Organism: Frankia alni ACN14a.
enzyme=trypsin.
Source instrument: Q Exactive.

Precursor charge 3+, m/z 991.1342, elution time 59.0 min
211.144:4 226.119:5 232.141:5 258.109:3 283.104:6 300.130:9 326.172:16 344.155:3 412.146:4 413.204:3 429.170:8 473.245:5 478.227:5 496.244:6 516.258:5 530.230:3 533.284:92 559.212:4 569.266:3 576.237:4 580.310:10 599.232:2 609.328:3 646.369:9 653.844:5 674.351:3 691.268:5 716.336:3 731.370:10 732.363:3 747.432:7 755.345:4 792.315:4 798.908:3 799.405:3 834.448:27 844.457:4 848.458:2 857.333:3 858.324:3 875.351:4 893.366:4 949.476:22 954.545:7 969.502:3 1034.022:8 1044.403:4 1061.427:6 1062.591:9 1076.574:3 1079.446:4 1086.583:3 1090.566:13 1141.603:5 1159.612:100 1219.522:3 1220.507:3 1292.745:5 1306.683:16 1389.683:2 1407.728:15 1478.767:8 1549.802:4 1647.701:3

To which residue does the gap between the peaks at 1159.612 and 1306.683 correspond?
Gap: 147.071 | Match: phenylalanine (F) | Residue mass: 147.068

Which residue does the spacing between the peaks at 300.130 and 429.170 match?
Observed difference: 129.040. Matching residue: glutamate (E). Residue mass: 129.043.

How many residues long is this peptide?
The peptide is 28 residues long.

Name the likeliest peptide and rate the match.
1. NGQEFDTTWGTGQAATFPLDSTIPGFGR 99%

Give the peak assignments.
232.141 y2 | 533.284 y5 | 646.369 y6 | 834.448 y8 | 949.476 y9 | 1159.612 y11 | 580.310 y11++ | 1306.683 y12 | 653.844 y12++ | 1407.728 y13 | 1478.767 y14 | 1549.802 y15 | 300.130 b3 | 429.170 b4 | 576.237 b5 | 691.268 b6 | 792.315 b7 | 893.366 b8 | 1079.446 b9 | 516.258 y5-NH3 | 1141.603 y11-H2O | 731.370 y14-NH3++ | 283.104 b3-NH3 | 412.146 b4-NH3 | 559.212 b5-NH3 | 875.351 b8-H2O | 1061.427 b9-H2O | 1647.701 b16-H2O | 211.144 internal PL | 258.109 internal QE | 326.172 internal PLD | 344.155 internal GTGQ | 413.204 internal PLDS